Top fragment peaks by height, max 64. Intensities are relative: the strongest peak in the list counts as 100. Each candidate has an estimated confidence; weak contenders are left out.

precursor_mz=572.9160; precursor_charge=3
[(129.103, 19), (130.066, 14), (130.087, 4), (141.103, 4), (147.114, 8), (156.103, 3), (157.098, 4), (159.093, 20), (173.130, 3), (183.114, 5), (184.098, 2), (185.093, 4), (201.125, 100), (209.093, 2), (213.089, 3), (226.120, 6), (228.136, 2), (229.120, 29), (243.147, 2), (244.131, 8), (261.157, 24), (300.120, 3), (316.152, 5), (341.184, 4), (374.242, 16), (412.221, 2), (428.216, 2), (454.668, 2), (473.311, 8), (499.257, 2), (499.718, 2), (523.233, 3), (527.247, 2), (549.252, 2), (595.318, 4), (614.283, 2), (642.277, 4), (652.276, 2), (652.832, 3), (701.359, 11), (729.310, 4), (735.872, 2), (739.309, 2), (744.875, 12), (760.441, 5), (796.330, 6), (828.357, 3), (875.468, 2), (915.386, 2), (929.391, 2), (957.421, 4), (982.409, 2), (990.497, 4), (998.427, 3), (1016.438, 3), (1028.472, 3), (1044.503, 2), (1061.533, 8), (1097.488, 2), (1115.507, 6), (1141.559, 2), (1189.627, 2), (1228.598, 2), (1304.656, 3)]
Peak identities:
- 523.233: y4
- 652.276: y5 +E
- 739.309: y6 +S
- 796.330: y7 +G
- 982.409: y8 +W
- 229.120: b2 +LD
- 201.125: a2
- 159.093: immonium W
Likeliest peptide: LDTGNFSWGSEC[Carbamidomethyl]STR
Match probability: 90%
Modified residues: carbamidomethylation on C12
Molecular formula: C71H105N21O27S
Theoretical neutral mass: 1715.7209 Da
Intensity explained: 38%
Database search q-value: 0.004
Precursor neutral mass: 1715.726 Da
Order taken from the database: L1-D2, T3-S7, C12-R15

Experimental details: Species of origin: Trichoplusia ni. The digesting enzyme was trypsin. Spectra were acquired by HCD fragmentation; the instrument was Orbitrap Exploris 480.